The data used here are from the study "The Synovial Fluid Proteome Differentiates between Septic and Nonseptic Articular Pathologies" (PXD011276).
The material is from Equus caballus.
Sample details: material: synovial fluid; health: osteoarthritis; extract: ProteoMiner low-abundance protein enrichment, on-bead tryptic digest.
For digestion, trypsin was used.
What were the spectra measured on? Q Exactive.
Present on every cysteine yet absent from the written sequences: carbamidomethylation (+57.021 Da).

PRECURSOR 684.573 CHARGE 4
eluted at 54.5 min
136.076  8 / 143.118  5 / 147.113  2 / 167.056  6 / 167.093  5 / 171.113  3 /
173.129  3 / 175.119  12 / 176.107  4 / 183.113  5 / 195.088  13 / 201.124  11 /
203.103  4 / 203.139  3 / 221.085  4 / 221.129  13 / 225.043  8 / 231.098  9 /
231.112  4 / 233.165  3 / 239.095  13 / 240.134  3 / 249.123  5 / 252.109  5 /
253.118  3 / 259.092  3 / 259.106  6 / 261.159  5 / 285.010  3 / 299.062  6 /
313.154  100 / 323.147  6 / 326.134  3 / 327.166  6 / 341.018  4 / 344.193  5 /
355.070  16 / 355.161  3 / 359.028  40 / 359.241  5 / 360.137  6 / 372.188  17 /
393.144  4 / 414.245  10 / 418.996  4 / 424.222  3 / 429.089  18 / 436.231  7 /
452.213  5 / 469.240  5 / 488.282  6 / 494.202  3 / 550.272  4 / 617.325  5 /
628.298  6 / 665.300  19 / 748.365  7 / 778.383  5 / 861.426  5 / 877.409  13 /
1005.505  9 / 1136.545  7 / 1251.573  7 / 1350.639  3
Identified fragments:
175.119 y1+
359.241 y3+
488.282 y4+
617.325 y5+
748.365 y6+
877.409 y7+
1005.505 y8+
1136.545 y9+
1251.573 y10+
1350.639 y11+
195.088 b2+
252.109 b3+
323.147 b4+
436.231 b5+
550.272 b6+
665.300 b7+
778.383 b8+
861.426 b9-H2O+
167.093 a2+
Suggested sequence: GHGAINDLTFTEEVDMKEMEEALR, high
PTMs: none; Chemical formula: C115H183N31O42S2; Intensity explained: 26%; Source protein: Inter-alpha-trypsin inhibitor heavy chain H3 (ITIH3, F7AE68); Taxon: Equus caballus; Residues whose order the peaks leave open: G1-H2, T9-E13, A22-L23